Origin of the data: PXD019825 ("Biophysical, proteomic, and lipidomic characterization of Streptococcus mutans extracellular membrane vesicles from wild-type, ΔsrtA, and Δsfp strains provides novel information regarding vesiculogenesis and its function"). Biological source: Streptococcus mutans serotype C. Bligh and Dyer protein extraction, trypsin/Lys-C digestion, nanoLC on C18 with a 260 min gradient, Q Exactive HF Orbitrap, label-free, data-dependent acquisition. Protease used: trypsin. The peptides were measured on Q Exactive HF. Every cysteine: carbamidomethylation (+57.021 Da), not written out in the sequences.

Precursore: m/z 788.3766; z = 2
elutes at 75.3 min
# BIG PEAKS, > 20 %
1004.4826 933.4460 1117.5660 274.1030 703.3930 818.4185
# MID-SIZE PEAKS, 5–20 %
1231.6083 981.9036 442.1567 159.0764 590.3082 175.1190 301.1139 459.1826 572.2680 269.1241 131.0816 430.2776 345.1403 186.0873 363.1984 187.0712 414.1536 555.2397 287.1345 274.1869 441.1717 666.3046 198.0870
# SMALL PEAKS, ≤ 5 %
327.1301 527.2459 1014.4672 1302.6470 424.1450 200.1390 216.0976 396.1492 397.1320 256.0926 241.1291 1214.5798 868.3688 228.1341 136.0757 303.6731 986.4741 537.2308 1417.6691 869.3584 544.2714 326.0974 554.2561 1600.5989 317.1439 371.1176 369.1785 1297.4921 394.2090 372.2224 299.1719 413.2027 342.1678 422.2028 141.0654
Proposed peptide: SADANIADDICGVVR
Reliability: almost certain
Molecular formula: C63H106N20O25S; Monoisotopic mass: 1574.7359 Da; Error: +1.8 ppm; Share of listed intensity explained: 79%; Bond coverage: 12 of 14; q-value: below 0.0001; Protein: Triosephosphate isomerase (tpiA, P72484); Location: 178-192; Species: Streptococcus mutans; Measured neutral mass: 1574.739 Da; Order not fixed by the main ion series: S1-A2, G12-V13
Peak assignments: a2 at 131.0816, b2-H2O at 141.0654, b2 at 159.0764, y1 at 175.1190, AN internal at 186.0873, AD internal at 187.0712, NI-CO internal at 200.1390, NI internal at 228.1341, b3-H2O at 256.0926, b3 at 274.1030, y2 at 274.1869, ANI internal at 299.1719, DAN internal at 301.1139, a4 at 317.1439, b4-H2O at 327.1301, b4 at 345.1403, y4 at 430.2776, b5-H2O at 441.1717, b5-NH3 at 442.1567, b5 at 459.1826, a6 at 544.2714, b6-H2O at 554.2561, b6-NH3 at 555.2397, b6 at 572.2680, y5 at 590.3082, y6 at 703.3930, y7 at 818.4185, y8 at 933.4460, y9-H2O at 986.4741, y9 at 1004.4826, y10 at 1117.5660, y11-NH3 at 1214.5798, y11 at 1231.6083, y12 at 1302.6470, y13 at 1417.6691